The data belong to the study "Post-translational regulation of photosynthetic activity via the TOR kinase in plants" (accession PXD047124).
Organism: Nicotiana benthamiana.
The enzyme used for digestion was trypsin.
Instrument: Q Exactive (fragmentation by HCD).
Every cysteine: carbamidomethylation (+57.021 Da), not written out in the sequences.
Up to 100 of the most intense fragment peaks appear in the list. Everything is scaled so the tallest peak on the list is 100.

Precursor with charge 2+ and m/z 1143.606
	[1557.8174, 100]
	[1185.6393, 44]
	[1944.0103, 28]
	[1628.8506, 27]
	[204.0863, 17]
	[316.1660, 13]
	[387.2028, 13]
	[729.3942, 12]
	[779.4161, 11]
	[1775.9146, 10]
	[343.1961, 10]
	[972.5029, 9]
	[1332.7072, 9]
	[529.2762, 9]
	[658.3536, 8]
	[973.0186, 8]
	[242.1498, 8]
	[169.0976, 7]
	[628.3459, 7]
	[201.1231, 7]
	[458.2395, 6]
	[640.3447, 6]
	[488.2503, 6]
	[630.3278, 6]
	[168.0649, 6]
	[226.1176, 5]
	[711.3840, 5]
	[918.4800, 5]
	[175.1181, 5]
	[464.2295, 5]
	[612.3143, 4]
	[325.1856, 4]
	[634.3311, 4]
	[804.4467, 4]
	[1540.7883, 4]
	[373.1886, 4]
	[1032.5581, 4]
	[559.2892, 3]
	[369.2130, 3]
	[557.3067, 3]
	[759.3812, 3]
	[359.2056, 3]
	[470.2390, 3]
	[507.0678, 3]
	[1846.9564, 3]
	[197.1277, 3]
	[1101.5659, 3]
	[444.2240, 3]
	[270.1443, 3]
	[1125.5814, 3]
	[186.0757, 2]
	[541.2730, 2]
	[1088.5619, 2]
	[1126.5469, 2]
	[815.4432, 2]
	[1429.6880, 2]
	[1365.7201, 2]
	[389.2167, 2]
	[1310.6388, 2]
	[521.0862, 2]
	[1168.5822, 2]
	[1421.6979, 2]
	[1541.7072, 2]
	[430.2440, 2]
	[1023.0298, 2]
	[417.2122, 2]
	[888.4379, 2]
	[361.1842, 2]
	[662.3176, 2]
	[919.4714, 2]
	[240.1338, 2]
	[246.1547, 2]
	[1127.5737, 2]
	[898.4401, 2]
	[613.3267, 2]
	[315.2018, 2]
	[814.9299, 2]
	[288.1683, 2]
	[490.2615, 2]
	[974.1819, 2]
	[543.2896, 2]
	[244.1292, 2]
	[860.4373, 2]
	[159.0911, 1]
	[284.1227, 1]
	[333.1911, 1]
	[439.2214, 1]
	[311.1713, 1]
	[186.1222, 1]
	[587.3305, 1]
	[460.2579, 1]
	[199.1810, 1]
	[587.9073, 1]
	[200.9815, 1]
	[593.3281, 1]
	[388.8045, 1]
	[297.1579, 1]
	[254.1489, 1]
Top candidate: AAVTPAFAPQFPGLNGLGISMAR
Assignment confidence: 99%
Molecular formula: C104H164N28O28S | Bonds covered: 14 of 22 | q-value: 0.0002 | Precursor neutral mass: 2285.197 Da | Order not shown by the fragments: A1-V3, P9-Q10, P12-L14, G16-L17, G18-I19, S20-M21
Peak assignments: 169.0976 int PA; 175.1181 y1; 201.1231 int VT; 226.1176 int PQ; 242.1498 b3; 246.1547 y2; 270.1443 int TPA; 315.2018 a4; 316.1660 int PAF; 325.1856 b4-H2O; 343.1961 b4; 369.2130 int AVTP; 373.1886 int PQF; 387.2028 int PAFA; 417.2122 int TPAF; 444.2240 int FAPQ; 464.2295 y4; 470.2390 int PQFP; 593.3281 y12++; 612.3143 int PAFAPQ; 634.3311 y6; 640.3447 b7-H2O; 658.3536 b7; 711.3840 b8-H2O; 729.3942 b8; 779.4161 y15++; 804.4467 y8; 814.9299 y16++; 918.4800 y9; 972.5029 y19++; 1023.0298 y20++; 1101.5659 b11; 1185.6393 y12; 1332.7072 y13; 1540.7883 y15-NH3; 1557.8174 y15; 1628.8506 y16; 1775.9146 y17; 1846.9564 y18; 1944.0103 y19